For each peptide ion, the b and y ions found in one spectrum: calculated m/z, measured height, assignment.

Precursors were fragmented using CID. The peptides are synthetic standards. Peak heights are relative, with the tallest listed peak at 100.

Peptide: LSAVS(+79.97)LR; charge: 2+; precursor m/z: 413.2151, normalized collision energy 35
175.12 (5) [y(1)]
201.12 (52) [b(2)]
272.16 (5) [b(3)]
288.20 (14) [y(2)]
313.16 (14) [y(5)^2+]
356.67 (11) [y(6)^2+]
371.23 (10) [b(4)]
455.20 (25) [y(3)]
538.23 (2) [b(5)]
554.27 (22) [y(4)]
625.31 (100) [y(5)]
651.31 (1) [b(6)]
712.34 (34) [y(6)]

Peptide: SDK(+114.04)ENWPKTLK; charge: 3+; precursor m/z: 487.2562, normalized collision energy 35
147.11 (5) [y(1)]
203.07 (17) [b(2)]
245.17 (1) [y(4)^2+]
260.20 (2) [y(2)]
293.70 (11) [y(5)^2+]
344.65 (1) [b(5)^2+]
361.24 (4) [y(3)]
386.74 (10) [y(6)^2+]
437.69 (8) [b(6)^2+]
443.76 (62) [y(7)^2+]
445.20 (16) [b(3)]
508.28 (56) [y(8)^2+]
550.26 (3) [b(8)^2+]
574.25 (12) [b(4)]
586.39 (43) [y(5)]
600.79 (24) [b(9)^2+]
629.35 (100) [y(9)^2+]
657.33 (30) [b(10)^2+]
686.86 (21) [y(10)^2+]
688.29 (11) [b(5)]
772.47 (3) [y(6)]
874.37 (6) [b(6)]
886.51 (2) [y(7)]
1015.56 (1) [y(8)]

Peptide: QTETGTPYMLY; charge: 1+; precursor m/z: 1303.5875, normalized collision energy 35
426.21 (2) [y(3)]
589.27 (1) [y(4)]
618.27 (5) [b(6)]
686.32 (100) [y(5)]
787.37 (6) [y(6)]
844.39 (9) [y(7)]
878.39 (4) [b(8)]
945.44 (11) [y(8)]
1009.43 (15) [b(9)]
1074.48 (9) [y(9)]
1122.51 (48) [b(10)]
1175.53 (1) [y(10)]

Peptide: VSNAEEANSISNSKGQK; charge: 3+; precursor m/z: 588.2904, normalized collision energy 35
187.11 (4) [b(2)]
301.15 (4) [b(3)]
332.19 (1) [y(3)]
372.19 (8) [b(4)]
374.70 (4) [y(7)^2+]
431.24 (2) [y(8)^2+]
460.29 (2) [y(4)]
474.76 (3) [y(9)^2+]
501.23 (4) [b(5)]
531.78 (9) [y(10)^2+]
547.32 (1) [y(5)]
567.30 (17) [y(11)^2+]
630.27 (2) [b(6)]
631.82 (15) [y(12)^2+]
661.36 (1) [y(6)]
696.34 (47) [y(13)^2+]
716.34 (1) [b(14)^2+]
731.86 (31) [y(14)^2+]
744.85 (1) [b(15)^2+]
748.39 (4) [y(7)]
788.88 (100) [y(15)^2+]
808.88 (1) [b(16)^2+]
815.35 (3) [b(8)]
832.40 (46) [y(16)^2+]
902.39 (2) [b(9)]

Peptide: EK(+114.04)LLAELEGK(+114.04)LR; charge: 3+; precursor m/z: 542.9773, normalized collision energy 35
175.12 (5) [y(1)]
243.14 (9) [b(3)^2+]
265.67 (2) [y(3)^2+]
288.20 (18) [y(2)]
294.18 (10) [y(4)^2+]
299.68 (2) [b(4)^2+]
358.71 (7) [y(5)^2+]
372.19 (4) [b(2)]
399.72 (3) [b(6)^2+]
415.25 (42) [y(6)^2+]
456.26 (9) [b(7)^2+]
479.77 (7) [y(7)^2+]
485.27 (4) [b(3)]
515.29 (11) [y(8)^2+]
520.78 (11) [b(8)^2+]
530.34 (13) [y(3)]
571.83 (4) [y(9)^2+]
587.36 (100) [y(4)]
598.36 (2) [b(4)]
628.37 (10) [y(10)^2+]
669.39 (5) [b(5)]
670.36 (7) [b(10)^2+]
716.40 (51) [y(5)]
726.91 (5) [b(11)^2+]
749.44 (4) [y(11)^2+]
798.44 (16) [b(6)]
829.49 (9) [y(6)]
911.52 (6) [b(7)]
958.53 (1) [y(7)]
1040.56 (1) [b(8)]

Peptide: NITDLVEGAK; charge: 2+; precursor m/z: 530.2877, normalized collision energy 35
228.13 (18) [b(2)]
275.17 (2) [y(3)]
329.18 (3) [b(3)]
404.21 (3) [y(4)]
473.27 (2) [y(9)^2+]
503.28 (3) [y(5)]
557.29 (2) [b(5)]
616.37 (2) [y(6)]
656.36 (2) [b(6)]
731.39 (10) [y(7)]
785.40 (1) [b(7)]
832.44 (100) [y(8)]
913.46 (2) [b(9)]

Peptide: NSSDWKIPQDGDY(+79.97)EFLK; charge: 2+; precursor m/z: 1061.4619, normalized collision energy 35
404.14 (2) [b(4)]
407.27 (1) [y(3)]
590.22 (7) [b(5)]
646.27 (3) [y(10)^2+]
702.81 (2) [y(11)^2+]
718.32 (8) [b(6)]
766.86 (1) [y(12)^2+]
779.34 (11) [y(5)]
831.40 (61) [b(7)]
858.33 (1) [b(14)^2+]
859.89 (11) [y(13)^2+]
917.41 (2) [y(14)^2+]
931.87 (2) [b(15)^2+]
951.39 (34) [y(7)]
988.41 (1) [b(16)^2+]
1004.44 (8) [y(16)^2+]
1066.41 (1) [y(8)]
1171.54 (15) [b(10)]
1194.47 (6) [y(9)]
1291.52 (100) [y(10)]
1343.59 (3) [b(12)]
1404.61 (11) [y(11)]
1532.70 (3) [y(12)]
1715.66 (1) [b(14)]

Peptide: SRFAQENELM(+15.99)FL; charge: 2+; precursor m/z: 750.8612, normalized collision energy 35
244.14 (4) [b(2)]
279.17 (25) [y(2)]
391.21 (4) [b(3)]
426.21 (22) [y(3)]
462.25 (9) [b(4)]
538.26 (5) [b(9)^2+]
539.29 (12) [y(4)]
590.30 (23) [b(5)]
611.78 (65) [b(10)^2+]
668.33 (24) [y(5)]
685.31 (100) [b(11)^2+]
719.35 (56) [b(6)]
782.38 (6) [y(6)]
833.39 (13) [b(7)]
911.42 (8) [y(7)]
962.43 (25) [b(8)]
1039.48 (6) [y(8)]
1075.52 (43) [b(9)]
1110.51 (2) [y(9)]
1222.55 (63) [b(10)]
1257.58 (6) [y(10)]

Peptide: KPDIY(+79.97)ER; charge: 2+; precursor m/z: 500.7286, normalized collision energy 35
175.12 (8) [y(1)]
226.15 (53) [b(2)]
304.16 (2) [y(2)]
341.18 (7) [b(3)]
388.15 (1) [y(5)^2+]
436.68 (38) [y(6)^2+]
454.27 (4) [b(4)]
547.19 (9) [y(3)]
660.28 (23) [y(4)]
775.30 (100) [y(5)]
826.34 (10) [b(6)]
872.35 (43) [y(6)]

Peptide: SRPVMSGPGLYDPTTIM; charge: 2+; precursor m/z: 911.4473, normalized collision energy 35
440.26 (5) [b(4)]
562.29 (25) [y(5)]
571.30 (9) [b(5)]
630.81 (2) [b(12)^2+]
658.33 (8) [b(6)]
677.32 (9) [y(6)]
679.33 (2) [b(13)^2+]
715.36 (10) [b(7)]
729.86 (5) [b(14)^2+]
780.38 (42) [b(15)^2+]
812.41 (2) [b(8)]
836.92 (100) [b(16)^2+]
840.38 (6) [y(7)]
869.43 (3) [b(9)]
953.46 (1) [y(8)]
982.51 (22) [b(10)]
1107.54 (7) [y(10)]
1145.58 (33) [b(11)]
1164.56 (6) [y(11)]
1251.59 (5) [y(12)]
1260.60 (59) [b(12)]
1357.66 (1) [b(13)]
1382.63 (3) [y(13)]
1458.70 (5) [b(14)]
1559.75 (4) [b(15)]
1578.75 (8) [y(15)]

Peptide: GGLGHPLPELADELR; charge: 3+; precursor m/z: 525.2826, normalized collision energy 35
175.12 (3) [y(1)]
211.61 (2) [b(5)^2+]
228.13 (3) [b(3)]
266.64 (1) [y(4)^2+]
288.20 (19) [y(2)]
302.16 (13) [y(5)^2+]
316.68 (3) [b(7)^2+]
358.70 (21) [y(6)^2+]
365.21 (10) [b(8)^2+]
417.25 (23) [y(3)]
422.21 (4) [b(5)]
423.22 (2) [y(7)^2+]
429.73 (27) [b(9)^2+]
471.75 (29) [y(8)^2+]
486.27 (100) [b(10)^2+]
519.27 (4) [b(6)]
532.27 (77) [y(4)]
576.82 (4) [y(10)^2+]
579.30 (12) [b(12)^2+]
603.31 (99) [y(5)]
632.35 (29) [b(7)]
643.82 (20) [b(13)^2+]
645.35 (6) [y(11)^2+]
673.86 (10) [y(12)^2+]
700.36 (8) [b(14)^2+]
716.39 (24) [y(6)]
730.40 (16) [y(13)^2+]
845.44 (5) [y(7)]
858.45 (31) [b(9)]
942.49 (2) [y(8)]
971.53 (8) [b(10)]

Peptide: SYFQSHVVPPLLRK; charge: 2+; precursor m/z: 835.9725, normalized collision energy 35
398.17 (1) [b(3)]
416.30 (1) [y(3)]
529.85 (2) [y(9)^2+]
573.36 (2) [y(10)^2+]
613.26 (2) [b(5)]
626.43 (4) [y(5)]
637.39 (2) [y(11)^2+]
710.92 (7) [y(12)^2+]
723.49 (100) [y(6)]
750.32 (11) [b(6)]
762.92 (5) [b(13)^2+]
792.46 (2) [y(13)^2+]
822.56 (35) [y(7)]
849.39 (26) [b(7)]
921.62 (17) [y(8)]
948.46 (68) [b(8)]
1045.51 (2) [b(9)]
1058.68 (10) [y(9)]
1145.72 (8) [y(10)]
1255.65 (1) [b(11)]

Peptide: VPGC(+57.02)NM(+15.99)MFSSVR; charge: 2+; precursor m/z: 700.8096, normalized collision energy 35
361.22 (2) [y(3)]
448.25 (6) [y(4)]
574.24 (2) [y(9)^2+]
595.32 (5) [y(5)]
602.75 (2) [y(10)^2+]
651.28 (100) [y(11)^2+]
726.36 (3) [y(6)]
806.30 (1) [b(7)]
873.40 (2) [y(7)]
953.37 (2) [b(8)]
987.44 (5) [y(8)]
1204.49 (8) [y(10)]
1226.50 (2) [b(11)]

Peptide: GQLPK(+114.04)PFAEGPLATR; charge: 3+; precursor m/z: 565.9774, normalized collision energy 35
186.09 (15) [b(2)]
276.17 (2) [y(2)]
279.17 (6) [y(5)^2+]
299.17 (23) [b(3)]
307.68 (3) [y(6)^2+]
347.20 (4) [y(3)]
407.72 (2) [y(8)^2+]
441.75 (1) [b(7)^2+]
460.29 (2) [y(4)]
477.26 (4) [b(8)^2+]
529.79 (28) [y(10)^2+]
541.79 (11) [b(9)^2+]
557.34 (17) [y(5)]
614.36 (12) [y(6)]
638.36 (9) [b(5)]
650.85 (2) [y(11)^2+]
675.36 (2) [b(12)^2+]
699.38 (100) [y(12)^2+]
710.88 (2) [b(13)^2+]
743.40 (7) [y(7)]
755.92 (48) [y(13)^2+]
814.44 (1) [y(8)]
882.48 (1) [b(7)]
953.52 (1) [b(8)]
1082.56 (1) [b(9)]
1139.58 (1) [b(10)]